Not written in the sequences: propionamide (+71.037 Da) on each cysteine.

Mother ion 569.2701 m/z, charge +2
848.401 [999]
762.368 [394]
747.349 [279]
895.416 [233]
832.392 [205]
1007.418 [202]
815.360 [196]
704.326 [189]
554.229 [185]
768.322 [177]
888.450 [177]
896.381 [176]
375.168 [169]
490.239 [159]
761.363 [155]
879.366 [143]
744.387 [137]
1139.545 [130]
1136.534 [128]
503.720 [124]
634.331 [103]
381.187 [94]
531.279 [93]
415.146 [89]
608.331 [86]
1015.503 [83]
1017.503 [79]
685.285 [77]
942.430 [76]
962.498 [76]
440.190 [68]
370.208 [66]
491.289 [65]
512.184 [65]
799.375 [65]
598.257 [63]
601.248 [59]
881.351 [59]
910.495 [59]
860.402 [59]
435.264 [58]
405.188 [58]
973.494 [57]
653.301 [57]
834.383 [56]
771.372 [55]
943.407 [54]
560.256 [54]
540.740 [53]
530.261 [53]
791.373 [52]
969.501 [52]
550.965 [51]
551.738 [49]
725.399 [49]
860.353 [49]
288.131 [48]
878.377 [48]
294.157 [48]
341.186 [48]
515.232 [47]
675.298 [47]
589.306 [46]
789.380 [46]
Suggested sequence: LQQDVMEM[Oxidation]K
Estimated confidence: tentative, 60%
Other contenders: LQQDVM[Oxidation]EMK - tentative, 40%
Protein match: Kinesin-like protein KIF21A (KIF21A, Q7Z4S6)
Protein positions: 759-767
Neutral mass: 1136.526 Da
Peak annotations (best match):
- 370.21: b(3)
- 503.72: y(8)-18^2
- 554.23: y(4)
- 560.26: precursor-18^2
- 653.30: y(5)
- 704.33: y(6)-64
- 768.32: y(6)
- 878.38: y(7)-18
- 896.38: y(7)
- 1007.42: y(8)-17

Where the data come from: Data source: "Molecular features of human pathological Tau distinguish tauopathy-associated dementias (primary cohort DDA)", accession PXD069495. The specimen is from Homo sapiens. Conditions of this sample: material: cerebral cortex; clinical group: Alzheimer disease; extract: sarkosyl-insoluble fraction. The peptides come from proteins digested with trypsin. The data come from timsTOF Pro.